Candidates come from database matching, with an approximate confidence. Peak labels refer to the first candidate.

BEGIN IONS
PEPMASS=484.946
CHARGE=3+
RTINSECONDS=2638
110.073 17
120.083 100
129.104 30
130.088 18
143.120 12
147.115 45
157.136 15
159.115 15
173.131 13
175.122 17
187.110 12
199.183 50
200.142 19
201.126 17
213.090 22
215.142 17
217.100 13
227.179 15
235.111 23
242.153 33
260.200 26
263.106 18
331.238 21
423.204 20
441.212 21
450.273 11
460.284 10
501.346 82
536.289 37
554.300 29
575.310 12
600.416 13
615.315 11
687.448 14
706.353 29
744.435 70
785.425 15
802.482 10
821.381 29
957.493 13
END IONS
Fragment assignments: y(1) at 147.115, y(2) at 260.200, y(3) at 331.238, y(5) at 501.346, y(6) at 600.416, y(7) at 687.448, y(8) at 802.482, y(9) 2+ at 450.273, b(4) at 441.212, b(5) at 554.300, y(1)-H2O at 129.104, y(1)-NH3 at 130.088, b(4)-H2O at 423.204, b(5)-H2O at 536.289, GIA internal at 242.153, imm(H) at 110.073
Best hit: TTHTIPDSVGIALK, very high, 99%
Modified residues: none; Cleavages seen: 9 of 13; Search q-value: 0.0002; From protein: Ribonuclease J (rnj, A0AAW9K6W0); Location: 136-149; Protein's organism: Carnobacterium maltaromaticum; Measured neutral mass: 1451.816 Da; Order not fixed by the main ion series: T1-T4, G10-I11

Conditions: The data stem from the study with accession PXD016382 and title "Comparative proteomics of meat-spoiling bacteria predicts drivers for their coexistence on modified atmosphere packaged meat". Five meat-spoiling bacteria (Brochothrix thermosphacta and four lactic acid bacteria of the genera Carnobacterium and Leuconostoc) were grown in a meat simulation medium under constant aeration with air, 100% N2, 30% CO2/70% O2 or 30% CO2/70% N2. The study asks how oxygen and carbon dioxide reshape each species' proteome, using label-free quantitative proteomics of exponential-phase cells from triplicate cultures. Peptides were produced with trypsin as the protease. The spectra come from Q Exactive HF-X, and fragmentation was by HCD.